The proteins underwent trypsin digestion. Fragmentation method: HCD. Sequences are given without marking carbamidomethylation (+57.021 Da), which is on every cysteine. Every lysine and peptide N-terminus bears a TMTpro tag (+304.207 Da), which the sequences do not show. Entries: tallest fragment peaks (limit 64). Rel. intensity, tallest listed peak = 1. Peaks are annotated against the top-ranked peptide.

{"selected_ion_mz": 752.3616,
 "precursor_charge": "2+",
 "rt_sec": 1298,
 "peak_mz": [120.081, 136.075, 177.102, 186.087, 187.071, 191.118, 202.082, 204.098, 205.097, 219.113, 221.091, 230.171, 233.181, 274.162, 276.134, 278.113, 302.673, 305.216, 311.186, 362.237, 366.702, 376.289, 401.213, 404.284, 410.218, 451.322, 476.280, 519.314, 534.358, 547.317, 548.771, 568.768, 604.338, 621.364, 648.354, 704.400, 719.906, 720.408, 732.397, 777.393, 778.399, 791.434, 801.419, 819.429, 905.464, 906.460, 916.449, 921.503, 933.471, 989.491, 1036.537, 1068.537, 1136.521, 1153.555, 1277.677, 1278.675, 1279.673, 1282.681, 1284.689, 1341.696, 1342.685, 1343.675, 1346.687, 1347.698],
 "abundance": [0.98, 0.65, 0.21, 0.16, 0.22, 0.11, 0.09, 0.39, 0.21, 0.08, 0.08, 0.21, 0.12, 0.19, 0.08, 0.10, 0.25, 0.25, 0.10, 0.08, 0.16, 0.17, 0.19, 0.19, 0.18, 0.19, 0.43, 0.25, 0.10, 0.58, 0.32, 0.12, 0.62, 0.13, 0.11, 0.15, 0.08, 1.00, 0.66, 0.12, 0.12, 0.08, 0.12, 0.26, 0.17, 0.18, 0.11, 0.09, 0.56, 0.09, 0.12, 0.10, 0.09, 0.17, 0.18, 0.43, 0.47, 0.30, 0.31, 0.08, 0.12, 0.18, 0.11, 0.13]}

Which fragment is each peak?
120.08 = imm. F | 732.40 = b5 | 136.08 = imm. Y | 604.34 = b4 | 547.32 = b3 | 933.47 = b7 | 476.28 = b2 | 204.10 = y2 | 819.43 = b6 | 305.22 = tag ion | 187.07 = y2-NH3 | 177.10 = int GF-CO | 205.10 = int GF | 1153.56 = b9 | 186.09 = y2-H2O | 704.40 = a5 | 801.42 = b6-H2O | 916.45 = b7-NH3 | 191.12 = int FA-CO | 278.11 = int NY | 202.08 = int SN | 1136.52 = b9-NH3 | 362.24 = b1 | 219.11 = int FA | 791.43 = a6 | 276.13 = int GFA | 221.09 = int YG

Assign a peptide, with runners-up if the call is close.
GNAGQSNYGFAN, probability 99%

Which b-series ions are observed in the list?
b1, b2, b3, b4, b5, b6, b7 and b9.

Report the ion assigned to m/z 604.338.
The identity of the m/z 604.338 peak is b4: the first 4 residues (GNAG), charge 1+.